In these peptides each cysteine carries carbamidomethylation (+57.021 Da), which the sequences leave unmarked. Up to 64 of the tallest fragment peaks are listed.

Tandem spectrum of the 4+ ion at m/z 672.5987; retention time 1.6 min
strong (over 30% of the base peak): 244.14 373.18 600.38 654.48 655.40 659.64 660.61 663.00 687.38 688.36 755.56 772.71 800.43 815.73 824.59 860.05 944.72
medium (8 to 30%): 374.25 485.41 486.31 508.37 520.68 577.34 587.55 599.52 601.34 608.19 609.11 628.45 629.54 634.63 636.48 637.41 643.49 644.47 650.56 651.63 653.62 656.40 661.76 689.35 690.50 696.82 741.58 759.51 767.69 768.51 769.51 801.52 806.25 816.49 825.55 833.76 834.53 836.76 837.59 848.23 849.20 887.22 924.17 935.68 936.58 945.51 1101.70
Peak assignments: none
Best candidate: no peptide assigned
Neutral mass: 2686.366 Da

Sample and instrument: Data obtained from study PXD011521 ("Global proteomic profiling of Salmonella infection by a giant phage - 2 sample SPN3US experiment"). The study profiles the proteome of Salmonella enterica serovar Typhimurium cells infected with the giant phage SPN3US. It compares them with an uninfected culture at 20 minutes post infection. Each sample's gel lane was cut into six slices that were analysed separately. Protease: trypsin. Instrument for these spectra: LTQ Orbitrap Velos. Low-resolution MS/MS; allow 0.5 m/z on fragment masses.